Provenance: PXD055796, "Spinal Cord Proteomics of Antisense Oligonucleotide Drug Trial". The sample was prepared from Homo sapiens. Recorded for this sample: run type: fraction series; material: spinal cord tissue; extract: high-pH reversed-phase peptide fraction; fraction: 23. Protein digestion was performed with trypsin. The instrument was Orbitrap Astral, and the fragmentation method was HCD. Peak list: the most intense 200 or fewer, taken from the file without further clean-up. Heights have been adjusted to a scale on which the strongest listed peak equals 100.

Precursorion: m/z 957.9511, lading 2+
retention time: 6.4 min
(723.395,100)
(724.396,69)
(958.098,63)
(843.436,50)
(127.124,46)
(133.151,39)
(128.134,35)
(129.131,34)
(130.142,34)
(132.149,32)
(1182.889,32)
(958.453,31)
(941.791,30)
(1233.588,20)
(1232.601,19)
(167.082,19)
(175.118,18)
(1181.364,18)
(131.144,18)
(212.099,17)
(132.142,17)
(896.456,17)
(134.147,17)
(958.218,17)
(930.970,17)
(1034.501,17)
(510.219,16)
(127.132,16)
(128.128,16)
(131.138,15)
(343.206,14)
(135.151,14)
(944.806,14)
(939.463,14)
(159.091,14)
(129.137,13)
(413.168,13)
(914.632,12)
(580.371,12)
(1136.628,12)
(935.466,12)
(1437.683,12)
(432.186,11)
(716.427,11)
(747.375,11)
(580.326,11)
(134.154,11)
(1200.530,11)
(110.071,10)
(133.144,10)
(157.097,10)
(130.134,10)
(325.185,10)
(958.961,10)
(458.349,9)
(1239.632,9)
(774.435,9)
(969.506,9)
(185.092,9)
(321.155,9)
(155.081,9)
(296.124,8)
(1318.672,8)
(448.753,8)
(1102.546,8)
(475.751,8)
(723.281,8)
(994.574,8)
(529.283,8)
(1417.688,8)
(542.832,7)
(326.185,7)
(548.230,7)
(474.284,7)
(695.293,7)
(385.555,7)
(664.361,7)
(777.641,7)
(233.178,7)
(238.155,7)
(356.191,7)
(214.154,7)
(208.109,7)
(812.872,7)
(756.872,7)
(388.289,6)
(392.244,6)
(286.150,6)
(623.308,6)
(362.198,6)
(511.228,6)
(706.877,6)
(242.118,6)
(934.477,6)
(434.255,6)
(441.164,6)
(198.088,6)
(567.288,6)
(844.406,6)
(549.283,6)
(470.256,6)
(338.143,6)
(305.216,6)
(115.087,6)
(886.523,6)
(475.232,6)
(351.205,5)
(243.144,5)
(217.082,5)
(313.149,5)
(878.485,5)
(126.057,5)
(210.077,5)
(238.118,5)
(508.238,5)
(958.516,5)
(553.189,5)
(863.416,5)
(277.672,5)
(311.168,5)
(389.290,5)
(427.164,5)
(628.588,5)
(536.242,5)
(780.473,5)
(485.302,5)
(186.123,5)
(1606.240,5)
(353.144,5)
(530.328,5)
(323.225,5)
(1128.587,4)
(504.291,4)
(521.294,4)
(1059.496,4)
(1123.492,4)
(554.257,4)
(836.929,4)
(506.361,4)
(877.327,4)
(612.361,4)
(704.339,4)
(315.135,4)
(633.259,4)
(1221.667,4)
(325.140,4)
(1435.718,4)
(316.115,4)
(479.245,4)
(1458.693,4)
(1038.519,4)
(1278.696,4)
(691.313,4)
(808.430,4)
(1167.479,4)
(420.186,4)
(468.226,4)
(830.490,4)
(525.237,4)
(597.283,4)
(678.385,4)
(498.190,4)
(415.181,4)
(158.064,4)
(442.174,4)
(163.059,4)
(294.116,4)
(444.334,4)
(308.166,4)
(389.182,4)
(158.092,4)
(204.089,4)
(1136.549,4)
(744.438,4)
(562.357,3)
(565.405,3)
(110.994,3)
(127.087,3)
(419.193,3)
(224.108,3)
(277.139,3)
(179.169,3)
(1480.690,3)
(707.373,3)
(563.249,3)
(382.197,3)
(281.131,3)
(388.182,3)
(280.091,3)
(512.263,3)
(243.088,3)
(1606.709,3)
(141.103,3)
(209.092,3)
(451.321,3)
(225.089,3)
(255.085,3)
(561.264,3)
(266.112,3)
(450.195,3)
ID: [+42.0106]-SSPGPSQPPAEDPPWPAR, probable
Mods: acetylation on the N-terminus; Elemental formula: C85H123N23O28; Precursor mass error: -1.6 ppm; Backbone bonds with an ion: 6 of 17; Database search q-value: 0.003; From protein: Cytochrome P450 2U1 (CYP2U1, Q7Z449)
Fragment ions: 127.12 is reporter ion | 127.13 is reporter ion | 128.13 is reporter ion | 128.13 is reporter ion | 129.13 is reporter ion | 129.14 is reporter ion | 130.13 is reporter ion | 130.14 is reporter ion | 131.14 is reporter ion | 131.14 is reporter ion | 132.14 is reporter ion | 132.15 is reporter ion | 133.14 is reporter ion | 133.15 is reporter ion | 134.15 is reporter ion | 134.15 is reporter ion | 135.15 is reporter ion | 158.09 is y1-NH3 | 159.09 is imm(W) | 175.12 is y1 | 217.08 is b2 | 296.12 is b3-H2O | 343.21 is y3 | 353.14 is b4-H2O | 450.20 is b5-H2O | 512.26 is y4-NH3 | 529.28 is y4 | 723.40 is y6 | 724.40 is y6 isotope | 1232.60 is y11